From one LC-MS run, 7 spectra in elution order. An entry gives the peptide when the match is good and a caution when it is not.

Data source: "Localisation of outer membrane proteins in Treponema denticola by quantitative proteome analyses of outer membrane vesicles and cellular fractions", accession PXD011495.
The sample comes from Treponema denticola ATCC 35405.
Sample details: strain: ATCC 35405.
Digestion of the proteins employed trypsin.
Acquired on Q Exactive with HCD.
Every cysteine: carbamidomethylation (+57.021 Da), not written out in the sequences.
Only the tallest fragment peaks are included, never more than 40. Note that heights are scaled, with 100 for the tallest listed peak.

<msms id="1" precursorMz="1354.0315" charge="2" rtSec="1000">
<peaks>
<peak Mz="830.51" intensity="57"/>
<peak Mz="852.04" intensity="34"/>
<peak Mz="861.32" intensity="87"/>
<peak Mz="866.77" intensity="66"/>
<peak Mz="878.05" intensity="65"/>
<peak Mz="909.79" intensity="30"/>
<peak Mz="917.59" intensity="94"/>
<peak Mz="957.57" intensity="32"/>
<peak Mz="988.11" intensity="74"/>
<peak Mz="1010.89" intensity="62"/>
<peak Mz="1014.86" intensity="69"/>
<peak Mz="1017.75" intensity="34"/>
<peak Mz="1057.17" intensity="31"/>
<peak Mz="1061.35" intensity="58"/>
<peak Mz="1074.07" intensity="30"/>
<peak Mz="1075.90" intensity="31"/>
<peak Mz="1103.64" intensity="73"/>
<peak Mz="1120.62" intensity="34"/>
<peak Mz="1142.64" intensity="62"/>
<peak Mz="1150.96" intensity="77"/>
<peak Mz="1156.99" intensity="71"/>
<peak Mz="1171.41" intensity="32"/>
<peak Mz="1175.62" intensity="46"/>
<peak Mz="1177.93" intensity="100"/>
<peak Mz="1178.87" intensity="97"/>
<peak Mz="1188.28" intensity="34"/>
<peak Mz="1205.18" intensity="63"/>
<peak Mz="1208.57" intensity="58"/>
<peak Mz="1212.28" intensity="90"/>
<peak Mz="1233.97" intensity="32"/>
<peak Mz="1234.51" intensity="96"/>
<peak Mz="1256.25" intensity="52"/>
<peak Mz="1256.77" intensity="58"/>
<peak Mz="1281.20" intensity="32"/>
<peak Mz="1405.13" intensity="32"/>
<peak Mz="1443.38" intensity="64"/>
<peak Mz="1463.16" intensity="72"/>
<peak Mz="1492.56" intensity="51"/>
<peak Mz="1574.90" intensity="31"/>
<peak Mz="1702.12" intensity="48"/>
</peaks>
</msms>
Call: no confident match

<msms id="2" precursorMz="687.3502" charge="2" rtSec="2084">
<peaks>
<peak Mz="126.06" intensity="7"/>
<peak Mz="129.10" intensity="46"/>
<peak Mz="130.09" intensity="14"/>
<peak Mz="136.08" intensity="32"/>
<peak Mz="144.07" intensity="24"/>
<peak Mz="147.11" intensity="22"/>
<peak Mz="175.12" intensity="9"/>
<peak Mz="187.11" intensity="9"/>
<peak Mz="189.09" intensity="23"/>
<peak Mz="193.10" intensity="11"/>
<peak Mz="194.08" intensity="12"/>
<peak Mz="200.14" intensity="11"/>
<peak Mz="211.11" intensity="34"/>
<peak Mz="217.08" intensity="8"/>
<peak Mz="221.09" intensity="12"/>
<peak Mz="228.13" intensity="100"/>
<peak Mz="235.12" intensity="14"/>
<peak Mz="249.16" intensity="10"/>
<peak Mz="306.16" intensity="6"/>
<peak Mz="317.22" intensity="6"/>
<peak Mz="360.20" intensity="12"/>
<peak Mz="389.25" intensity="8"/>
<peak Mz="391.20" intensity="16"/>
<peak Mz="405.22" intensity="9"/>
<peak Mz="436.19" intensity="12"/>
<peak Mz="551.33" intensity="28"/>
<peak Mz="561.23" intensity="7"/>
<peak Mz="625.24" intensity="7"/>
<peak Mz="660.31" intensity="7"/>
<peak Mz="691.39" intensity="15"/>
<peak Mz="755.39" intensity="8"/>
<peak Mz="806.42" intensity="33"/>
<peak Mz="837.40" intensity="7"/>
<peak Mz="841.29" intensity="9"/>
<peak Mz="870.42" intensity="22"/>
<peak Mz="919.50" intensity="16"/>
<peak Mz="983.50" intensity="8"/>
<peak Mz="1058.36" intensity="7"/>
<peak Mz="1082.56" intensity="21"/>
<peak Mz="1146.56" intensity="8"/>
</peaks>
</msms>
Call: unknown

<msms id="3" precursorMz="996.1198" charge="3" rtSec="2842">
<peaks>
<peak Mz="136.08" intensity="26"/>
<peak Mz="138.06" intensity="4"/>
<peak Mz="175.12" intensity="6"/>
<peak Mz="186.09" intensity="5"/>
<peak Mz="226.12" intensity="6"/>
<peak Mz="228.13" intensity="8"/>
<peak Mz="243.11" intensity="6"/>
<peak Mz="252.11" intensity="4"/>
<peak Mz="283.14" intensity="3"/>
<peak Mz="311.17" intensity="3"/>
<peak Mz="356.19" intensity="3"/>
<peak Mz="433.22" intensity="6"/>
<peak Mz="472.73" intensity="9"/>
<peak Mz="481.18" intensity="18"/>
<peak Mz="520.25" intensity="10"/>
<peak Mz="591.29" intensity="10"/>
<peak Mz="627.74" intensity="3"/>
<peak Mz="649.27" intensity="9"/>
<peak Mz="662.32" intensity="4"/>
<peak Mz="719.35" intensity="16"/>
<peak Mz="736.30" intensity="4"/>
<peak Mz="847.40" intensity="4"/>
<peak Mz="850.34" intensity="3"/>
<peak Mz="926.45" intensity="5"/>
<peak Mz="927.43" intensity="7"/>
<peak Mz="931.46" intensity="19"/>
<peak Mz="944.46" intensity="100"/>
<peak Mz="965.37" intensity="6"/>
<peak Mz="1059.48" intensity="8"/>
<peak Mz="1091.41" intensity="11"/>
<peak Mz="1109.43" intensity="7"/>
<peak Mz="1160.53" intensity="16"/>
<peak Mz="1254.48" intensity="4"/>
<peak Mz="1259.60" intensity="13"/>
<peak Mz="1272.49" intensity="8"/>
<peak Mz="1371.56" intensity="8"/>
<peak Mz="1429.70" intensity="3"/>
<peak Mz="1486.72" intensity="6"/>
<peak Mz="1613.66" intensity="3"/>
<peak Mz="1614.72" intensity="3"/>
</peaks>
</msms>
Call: no reliable match

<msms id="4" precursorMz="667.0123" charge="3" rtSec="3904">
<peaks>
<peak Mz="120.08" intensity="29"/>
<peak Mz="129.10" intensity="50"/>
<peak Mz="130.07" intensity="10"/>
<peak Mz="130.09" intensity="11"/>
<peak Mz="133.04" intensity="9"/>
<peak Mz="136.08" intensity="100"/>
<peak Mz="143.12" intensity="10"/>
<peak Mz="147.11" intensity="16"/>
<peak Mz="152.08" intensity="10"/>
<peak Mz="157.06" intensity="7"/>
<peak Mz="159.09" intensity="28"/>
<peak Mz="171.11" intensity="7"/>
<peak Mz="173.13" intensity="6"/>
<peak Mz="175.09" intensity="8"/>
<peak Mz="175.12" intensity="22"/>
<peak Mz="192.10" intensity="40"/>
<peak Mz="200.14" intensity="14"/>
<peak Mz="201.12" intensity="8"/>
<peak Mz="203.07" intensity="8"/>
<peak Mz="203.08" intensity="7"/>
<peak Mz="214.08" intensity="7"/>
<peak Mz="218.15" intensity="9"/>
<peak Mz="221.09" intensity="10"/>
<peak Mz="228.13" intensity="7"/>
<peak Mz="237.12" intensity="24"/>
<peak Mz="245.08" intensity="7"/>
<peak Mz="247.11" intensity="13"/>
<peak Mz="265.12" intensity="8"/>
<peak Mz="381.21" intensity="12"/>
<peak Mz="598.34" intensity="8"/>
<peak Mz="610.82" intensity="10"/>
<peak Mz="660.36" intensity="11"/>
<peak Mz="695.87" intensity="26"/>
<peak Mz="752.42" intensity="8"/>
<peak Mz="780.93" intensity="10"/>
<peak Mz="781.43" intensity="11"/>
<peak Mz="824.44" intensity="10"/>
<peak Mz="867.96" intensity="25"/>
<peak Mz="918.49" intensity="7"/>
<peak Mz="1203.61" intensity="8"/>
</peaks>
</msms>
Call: YTSSGIAVCNFAIAVNRR (99%)
Intensity explained: 57% | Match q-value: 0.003
Identified fragments:
- 120.08: imm F
- 133.04: imm C(cam)
- 136.08: imm Y
- 143.12: GI-28 internal
- 171.11: GI internal
- 175.12: y1
- 237.12: a2
- 247.11: b2-18
- 265.12: b2
- 598.34: y5-17
- 610.82: y10^2
- 660.36: y11^2
- 695.87: y12^2
- 752.42: y13^2
- 780.93: y14^2
- 781.43: y14^2 M+1
- 824.44: y15^2
- 867.96: y16^2
- 918.49: y17^2
- 1203.61: y10-17

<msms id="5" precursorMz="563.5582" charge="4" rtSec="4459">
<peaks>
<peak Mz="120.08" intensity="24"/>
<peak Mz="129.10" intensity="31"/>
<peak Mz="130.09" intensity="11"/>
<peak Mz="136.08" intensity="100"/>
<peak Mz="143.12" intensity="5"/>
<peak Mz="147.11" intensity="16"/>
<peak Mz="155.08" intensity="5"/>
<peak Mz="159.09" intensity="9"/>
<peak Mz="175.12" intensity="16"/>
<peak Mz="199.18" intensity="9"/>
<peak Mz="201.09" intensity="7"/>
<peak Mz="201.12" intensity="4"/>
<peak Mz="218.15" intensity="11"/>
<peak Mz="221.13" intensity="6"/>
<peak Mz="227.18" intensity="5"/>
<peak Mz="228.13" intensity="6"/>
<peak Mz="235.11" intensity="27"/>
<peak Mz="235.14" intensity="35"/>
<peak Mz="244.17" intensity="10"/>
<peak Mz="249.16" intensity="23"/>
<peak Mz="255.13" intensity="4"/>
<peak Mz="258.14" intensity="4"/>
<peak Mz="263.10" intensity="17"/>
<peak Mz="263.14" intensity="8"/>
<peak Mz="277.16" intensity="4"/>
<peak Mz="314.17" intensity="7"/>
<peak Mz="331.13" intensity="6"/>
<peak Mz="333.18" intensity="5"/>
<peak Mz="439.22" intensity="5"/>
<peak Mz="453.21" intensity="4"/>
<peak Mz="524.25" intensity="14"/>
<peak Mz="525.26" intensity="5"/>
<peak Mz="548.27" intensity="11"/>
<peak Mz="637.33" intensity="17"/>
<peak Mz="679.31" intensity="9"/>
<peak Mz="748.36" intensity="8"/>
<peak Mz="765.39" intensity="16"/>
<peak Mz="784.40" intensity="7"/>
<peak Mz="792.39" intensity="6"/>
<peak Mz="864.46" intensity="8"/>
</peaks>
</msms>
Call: unidentified

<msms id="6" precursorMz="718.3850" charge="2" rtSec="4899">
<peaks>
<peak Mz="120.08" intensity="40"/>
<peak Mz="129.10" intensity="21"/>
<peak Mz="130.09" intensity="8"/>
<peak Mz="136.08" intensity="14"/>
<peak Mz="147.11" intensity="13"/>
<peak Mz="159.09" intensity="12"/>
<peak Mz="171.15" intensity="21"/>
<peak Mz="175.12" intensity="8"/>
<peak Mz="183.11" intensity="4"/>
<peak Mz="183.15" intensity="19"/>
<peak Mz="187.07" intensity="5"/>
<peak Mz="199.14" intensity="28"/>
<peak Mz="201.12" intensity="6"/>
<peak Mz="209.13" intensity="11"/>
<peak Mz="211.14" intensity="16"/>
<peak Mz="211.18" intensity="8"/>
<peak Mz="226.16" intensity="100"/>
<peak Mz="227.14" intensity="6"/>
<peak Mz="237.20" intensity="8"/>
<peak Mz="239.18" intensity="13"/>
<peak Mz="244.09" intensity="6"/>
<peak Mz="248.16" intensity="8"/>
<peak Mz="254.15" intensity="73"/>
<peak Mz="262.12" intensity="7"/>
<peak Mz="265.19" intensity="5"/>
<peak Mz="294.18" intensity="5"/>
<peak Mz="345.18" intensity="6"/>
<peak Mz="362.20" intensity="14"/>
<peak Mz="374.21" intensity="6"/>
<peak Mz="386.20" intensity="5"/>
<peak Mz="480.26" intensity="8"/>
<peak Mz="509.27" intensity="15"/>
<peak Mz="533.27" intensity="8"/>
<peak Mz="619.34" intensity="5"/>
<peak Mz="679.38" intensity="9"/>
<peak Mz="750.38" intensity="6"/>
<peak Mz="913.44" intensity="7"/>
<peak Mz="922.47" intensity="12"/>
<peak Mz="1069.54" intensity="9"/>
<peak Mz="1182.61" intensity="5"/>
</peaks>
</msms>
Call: no peptide assigned

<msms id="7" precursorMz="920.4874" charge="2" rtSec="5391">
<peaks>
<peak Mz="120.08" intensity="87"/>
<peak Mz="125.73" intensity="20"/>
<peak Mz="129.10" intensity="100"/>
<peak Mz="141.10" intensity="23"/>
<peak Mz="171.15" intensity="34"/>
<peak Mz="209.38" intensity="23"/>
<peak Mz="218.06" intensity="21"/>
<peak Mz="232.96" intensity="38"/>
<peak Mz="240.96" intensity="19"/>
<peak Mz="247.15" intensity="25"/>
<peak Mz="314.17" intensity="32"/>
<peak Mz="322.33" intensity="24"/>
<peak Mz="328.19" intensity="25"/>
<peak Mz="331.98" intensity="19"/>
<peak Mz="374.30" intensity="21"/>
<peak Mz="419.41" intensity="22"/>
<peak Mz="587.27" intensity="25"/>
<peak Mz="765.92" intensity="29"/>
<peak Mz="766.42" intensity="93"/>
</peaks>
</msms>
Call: no peptide assigned